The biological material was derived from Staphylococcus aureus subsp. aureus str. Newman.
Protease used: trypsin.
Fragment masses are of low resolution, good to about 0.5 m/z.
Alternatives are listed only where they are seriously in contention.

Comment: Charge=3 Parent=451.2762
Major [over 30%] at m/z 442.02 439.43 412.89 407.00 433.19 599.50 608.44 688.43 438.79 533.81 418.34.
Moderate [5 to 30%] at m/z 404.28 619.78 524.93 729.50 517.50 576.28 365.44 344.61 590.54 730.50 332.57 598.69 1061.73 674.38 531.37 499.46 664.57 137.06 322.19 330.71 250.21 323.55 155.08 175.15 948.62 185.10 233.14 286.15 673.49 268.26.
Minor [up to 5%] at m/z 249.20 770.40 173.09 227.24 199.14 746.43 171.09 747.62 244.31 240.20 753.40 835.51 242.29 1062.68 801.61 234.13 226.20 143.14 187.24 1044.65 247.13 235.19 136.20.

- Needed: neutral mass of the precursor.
  It comes to 1350.807 Da, via (m/z − 1.00728) × 3.

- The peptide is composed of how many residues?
  Length: 11 residues.

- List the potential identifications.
  DGIK[Label:13C(6)15N(2)]EHFILK[Label:13C(6)15N(2)]K[Label:13C(6)15N(2)] (confidence 99%)

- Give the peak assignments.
    173.09 b2
  286.15 b3
  332.57 y5^2+
  344.61 b6^2+
  404.28 y3 or b4-18
  418.34 b7^2+
  499.46 y4-18
  517.50 y4
  524.93 y8-18^2+
  531.37 b9^2+
  533.81 y8^2+
  590.54 y9^2+ or b10-18^2+
  599.50 b10^2+
  664.57 y5
  688.43 b6
  801.61 y6
  835.51 b7
  948.62 b8
  1044.65 b9-17
  1061.73 b9
  1062.68 b9 iso1

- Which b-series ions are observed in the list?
  b2, b3, b6, b7, b8, b9 and b10.